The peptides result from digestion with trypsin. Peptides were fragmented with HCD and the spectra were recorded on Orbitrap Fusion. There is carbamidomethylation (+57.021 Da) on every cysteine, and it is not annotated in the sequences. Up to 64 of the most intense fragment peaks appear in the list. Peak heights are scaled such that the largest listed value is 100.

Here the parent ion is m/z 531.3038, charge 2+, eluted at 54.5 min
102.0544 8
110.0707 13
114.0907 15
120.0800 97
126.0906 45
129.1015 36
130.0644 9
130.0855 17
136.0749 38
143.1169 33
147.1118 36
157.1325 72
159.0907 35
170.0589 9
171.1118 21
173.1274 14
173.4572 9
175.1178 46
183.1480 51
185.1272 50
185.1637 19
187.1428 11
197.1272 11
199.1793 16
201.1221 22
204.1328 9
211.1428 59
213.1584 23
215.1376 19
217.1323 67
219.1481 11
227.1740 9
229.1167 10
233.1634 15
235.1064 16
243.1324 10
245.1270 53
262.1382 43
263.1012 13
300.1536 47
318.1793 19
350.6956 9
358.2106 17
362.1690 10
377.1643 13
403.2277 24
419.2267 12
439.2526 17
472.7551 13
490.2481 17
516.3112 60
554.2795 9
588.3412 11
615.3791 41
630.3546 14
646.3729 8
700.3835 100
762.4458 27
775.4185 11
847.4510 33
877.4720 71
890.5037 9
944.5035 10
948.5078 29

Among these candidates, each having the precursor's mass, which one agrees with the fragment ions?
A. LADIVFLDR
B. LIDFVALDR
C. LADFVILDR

Option C: LADFVILDR. How many b and y ions match? 7 for A, 5 for B and 9 for C.

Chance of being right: 0.99
Labelled peaks: 120.0800: imm F, 157.1325: a2, 175.1178: y1, 185.1272: b2, 300.1536: b3, 362.1690: DFV internal, 403.2277: y3, 516.3112: y4, 615.3791: y5, 762.4458: y6, 877.4720: y7, 948.5078: y8